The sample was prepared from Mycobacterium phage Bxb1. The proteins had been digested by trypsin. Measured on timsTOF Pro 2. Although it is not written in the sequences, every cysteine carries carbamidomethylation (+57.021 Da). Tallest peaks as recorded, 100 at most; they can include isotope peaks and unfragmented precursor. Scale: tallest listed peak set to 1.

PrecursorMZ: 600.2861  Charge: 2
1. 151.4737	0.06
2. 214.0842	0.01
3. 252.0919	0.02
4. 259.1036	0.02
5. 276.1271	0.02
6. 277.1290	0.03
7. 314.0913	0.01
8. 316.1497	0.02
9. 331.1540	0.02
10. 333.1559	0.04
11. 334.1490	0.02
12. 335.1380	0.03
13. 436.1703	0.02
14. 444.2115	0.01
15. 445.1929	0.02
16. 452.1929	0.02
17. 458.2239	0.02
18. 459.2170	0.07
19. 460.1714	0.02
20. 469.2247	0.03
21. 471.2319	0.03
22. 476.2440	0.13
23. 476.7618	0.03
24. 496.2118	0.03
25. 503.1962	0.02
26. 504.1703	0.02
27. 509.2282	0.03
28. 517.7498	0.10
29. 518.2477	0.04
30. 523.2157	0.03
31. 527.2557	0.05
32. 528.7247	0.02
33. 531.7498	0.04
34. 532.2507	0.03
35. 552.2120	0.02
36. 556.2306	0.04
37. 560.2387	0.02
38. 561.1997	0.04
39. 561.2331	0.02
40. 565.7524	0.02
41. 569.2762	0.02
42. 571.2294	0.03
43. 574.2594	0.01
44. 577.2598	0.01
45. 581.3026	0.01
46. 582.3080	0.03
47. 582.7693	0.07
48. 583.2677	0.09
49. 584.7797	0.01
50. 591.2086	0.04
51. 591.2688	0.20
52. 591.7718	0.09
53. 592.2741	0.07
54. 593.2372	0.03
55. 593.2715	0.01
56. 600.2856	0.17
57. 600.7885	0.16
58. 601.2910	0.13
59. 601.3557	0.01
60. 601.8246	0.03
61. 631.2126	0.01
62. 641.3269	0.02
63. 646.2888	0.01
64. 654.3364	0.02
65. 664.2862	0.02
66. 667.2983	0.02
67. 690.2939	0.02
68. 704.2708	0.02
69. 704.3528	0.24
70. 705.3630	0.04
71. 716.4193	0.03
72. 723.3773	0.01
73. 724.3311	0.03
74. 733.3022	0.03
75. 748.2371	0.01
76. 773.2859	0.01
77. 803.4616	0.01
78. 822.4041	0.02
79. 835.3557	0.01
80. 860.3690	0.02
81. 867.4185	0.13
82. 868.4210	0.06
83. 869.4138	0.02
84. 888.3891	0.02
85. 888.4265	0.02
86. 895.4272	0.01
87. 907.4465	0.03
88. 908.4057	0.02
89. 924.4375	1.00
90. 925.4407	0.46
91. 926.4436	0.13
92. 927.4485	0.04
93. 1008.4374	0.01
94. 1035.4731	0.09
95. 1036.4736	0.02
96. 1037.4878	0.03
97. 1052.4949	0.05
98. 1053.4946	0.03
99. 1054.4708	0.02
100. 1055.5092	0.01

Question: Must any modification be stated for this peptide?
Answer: No.

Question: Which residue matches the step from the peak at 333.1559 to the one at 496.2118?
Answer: Here the gap is 163.0559, a match for tyrosine (Y) with its residue mass of 163.0633.

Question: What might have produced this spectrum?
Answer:
  FQGYLDQSNK (confident, 99%)

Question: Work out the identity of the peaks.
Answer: b2-NH3 (259.1036), y3-NH3 (331.1540), b3 (333.1559), y4-NH3 (459.2170), y4 (476.2440), b4 (496.2118), y9-H2O²⁺ (517.7498), y9-H2O²⁺ 13C (518.2477), y5 (591.2688), y5 13C (592.2741), p²⁺ (600.2856), p²⁺ 13C (600.7885), p²⁺ 13C2 (601.2910), y6 (704.3528), b6 (724.3311), b7-NH3 (835.3557), y7 (867.4185), y7 13C (868.4210), y8 (924.4375), y8 13C (925.4407), y8 13C2 (926.4436), y8 13C3 (927.4485), y9-NH3 (1035.4731), y9-NH3 13C (1036.4736), y9 (1052.4949), y9 13C (1053.4946)

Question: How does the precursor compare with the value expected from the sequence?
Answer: Calc. m/z 600.2882, error -3.5 ppm.

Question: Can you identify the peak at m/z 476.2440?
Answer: m/z 476.2440 is assigned as y4, that is, the last 4 residues (QSNK), charge 1+.